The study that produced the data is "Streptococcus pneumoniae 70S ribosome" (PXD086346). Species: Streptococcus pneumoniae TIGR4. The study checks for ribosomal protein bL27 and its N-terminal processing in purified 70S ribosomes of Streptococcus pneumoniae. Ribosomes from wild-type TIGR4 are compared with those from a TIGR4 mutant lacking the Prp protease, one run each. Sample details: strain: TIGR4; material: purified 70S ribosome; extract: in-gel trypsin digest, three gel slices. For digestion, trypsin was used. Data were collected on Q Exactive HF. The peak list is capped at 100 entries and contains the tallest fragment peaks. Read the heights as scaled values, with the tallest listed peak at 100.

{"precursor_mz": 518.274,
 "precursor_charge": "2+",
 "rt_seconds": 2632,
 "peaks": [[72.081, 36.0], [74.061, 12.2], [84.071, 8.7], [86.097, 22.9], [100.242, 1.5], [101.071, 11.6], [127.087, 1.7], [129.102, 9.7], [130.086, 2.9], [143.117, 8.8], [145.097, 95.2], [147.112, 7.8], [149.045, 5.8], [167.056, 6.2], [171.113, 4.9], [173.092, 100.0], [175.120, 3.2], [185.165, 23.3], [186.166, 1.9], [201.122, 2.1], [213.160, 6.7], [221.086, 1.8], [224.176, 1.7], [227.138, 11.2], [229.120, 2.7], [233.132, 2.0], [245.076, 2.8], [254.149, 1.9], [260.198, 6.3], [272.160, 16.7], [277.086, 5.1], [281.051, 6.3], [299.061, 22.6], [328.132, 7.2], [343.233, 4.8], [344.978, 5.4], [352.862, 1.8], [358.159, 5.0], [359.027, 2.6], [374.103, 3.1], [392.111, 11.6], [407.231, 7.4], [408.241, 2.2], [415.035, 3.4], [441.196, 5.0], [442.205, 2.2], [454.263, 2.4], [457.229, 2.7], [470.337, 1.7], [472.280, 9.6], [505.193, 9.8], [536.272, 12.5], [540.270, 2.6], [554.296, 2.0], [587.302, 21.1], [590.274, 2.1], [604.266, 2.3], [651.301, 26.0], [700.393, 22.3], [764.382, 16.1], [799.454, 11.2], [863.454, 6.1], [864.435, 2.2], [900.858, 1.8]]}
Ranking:
  TAVIDEM[Oxidation]IK, probability 0.99
Modifications: oxidation on M7
Calculated mass: 1034.5318 Da
Bonds covered: 7 of 8
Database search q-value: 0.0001
Precursor neutral mass: 1034.533 Da
Labelled peaks:
mz,ion
72.081,imm(V)
74.061,a1
86.097,imm(L/I)
129.102,y1-H2O
130.086,y1-NH3
143.117,int(AV-CO)
145.097,a2
147.112,y1
171.113,int(AV)
173.092,b2
185.165,int(VI-CO)
201.122,int(ID-CO)
213.160,int(VI)
229.120,int(ID)
245.076,int(DE)
254.149,b3-H2O
260.198,y2
272.160,b3
277.086,int(EM[Oxidation])
343.233,y3-CH4SO
358.159,int(IDE)
374.103,int(DEM[Oxidation]-H2O)
392.111,int(DEM[Oxidation])
407.231,y3
457.229,int(VIDE)
472.280,y4-CH4SO
505.193,int(IDEM[Oxidation])
536.272,y4
587.302,y5-CH4SO
651.301,y5
764.382,y6
799.454,y7-CH4SO
863.454,y7